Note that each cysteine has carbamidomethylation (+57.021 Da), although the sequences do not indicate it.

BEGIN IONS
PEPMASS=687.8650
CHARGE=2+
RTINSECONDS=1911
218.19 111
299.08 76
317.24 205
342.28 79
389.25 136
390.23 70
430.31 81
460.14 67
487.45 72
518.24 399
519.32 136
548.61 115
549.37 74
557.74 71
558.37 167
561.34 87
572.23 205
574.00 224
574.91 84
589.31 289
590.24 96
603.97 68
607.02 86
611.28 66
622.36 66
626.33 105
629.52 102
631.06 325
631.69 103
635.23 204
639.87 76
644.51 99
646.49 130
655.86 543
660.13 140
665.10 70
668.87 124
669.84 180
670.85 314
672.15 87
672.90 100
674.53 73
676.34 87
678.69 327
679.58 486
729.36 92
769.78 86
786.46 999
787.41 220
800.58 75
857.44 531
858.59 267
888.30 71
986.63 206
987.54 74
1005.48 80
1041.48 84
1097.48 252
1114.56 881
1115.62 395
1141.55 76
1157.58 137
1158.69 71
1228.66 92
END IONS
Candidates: {"LM[Oxidation]QEAGGNAGLVAK": "secure, 99%"}
Molecular formula: C57H99N17O20S
Calculated mass: 1373.6973 Da
Bond coverage: 11 of 13
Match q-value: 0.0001
Residues whose order the peaks leave open: L1-M2, G7-N8
Interpreted peaks:
218.19 y_2
317.24 y_3
389.25 b_3
430.31 y_4
487.45 y_5
518.24 b_4
519.32 b_4 M+1
557.74 y_12^2
558.37 y_6
561.34 a_5
572.23 b_5-NH3
589.31 b_5
590.24 b_5 M+1
622.36 y_13-H2O^2
678.69 prec-H2O^2
729.36 y_8
786.46 y_9
787.41 y_9 M+1
857.44 y_10
858.59 y_10 M+1
888.30 b_9
986.63 y_11
987.54 y_11 M+1
1041.48 b_11-NH3
1114.56 y_12
1115.62 y_12 M+1
1157.58 b_12
1158.69 b_12 M+1
1228.66 b_13

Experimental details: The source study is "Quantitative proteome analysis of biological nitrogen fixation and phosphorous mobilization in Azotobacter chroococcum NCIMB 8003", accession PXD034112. The sample: organism: Azotobacter chroococcum; strain: NCIMB 8003; material: cells. Proteolytic enzyme: trypsin. Instrument = Orbitrap Fusion; fragmentation = CID. Low-resolution MS/MS; allow 0.5 m/z on fragment masses.